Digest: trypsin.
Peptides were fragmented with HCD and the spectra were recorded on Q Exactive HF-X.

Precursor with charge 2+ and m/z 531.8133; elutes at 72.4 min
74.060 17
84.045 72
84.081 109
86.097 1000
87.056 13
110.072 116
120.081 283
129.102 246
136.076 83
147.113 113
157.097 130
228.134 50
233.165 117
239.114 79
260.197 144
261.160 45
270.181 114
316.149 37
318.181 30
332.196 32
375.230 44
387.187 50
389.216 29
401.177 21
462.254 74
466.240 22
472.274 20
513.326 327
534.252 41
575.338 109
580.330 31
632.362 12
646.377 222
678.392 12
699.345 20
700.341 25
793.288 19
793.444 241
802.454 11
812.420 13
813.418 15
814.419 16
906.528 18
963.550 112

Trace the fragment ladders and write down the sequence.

The neutral mass is 1061.612 Da for the 2+ precursor at m/z 531.8133.

y fragments, read from the C-terminus, starting with one water and one proton (19.018):
y1 147.113: +128.095 = K
y2 260.197: +113.084 = L/I
y4 462.254: +202.057 = a mass that would fit D + S
y5 575.338: +113.084 = L/I
y6 646.377: +71.039 = A
y7 793.444: +147.067 = F
y8 906.528: +113.084 = L/I
y9 963.550: +57.022 = G
MH+ - last y ion: 99.07 = V

Stepping through the b ions from the N-terminus, beginning from a proton (1.007):
b? 157.097: +156.090 = a mass that would fit R, or G + V
b? 270.181: +113.084 = L/I

These singly charged ions give only part of the sequence: VGLFAL<gap 202.057>LK. Each L may be isoleucine.

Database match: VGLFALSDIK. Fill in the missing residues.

SD weighs 202.059, for the gap of 202.057.
The whole peptide comes to 1061.612 Da, against 1061.612 measured.

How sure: high
Matched peaks:
147.113 → y1
260.197 → y2
462.254 → y4
575.338 → y5
646.377 → y6
793.444 → y7
906.528 → y8
963.550 → y9
157.097 → b2
270.181 → b3
129.102 → a2
233.165 → int. LF-CO
261.160 → int. LF
316.149 → int. LSD
318.181 → int. GLF
332.196 → int. LFA
387.187 → int. ALSD
389.216 → int. GLFA
84.081 → imm K-NH3
86.097 → imm L/I
120.081 → imm F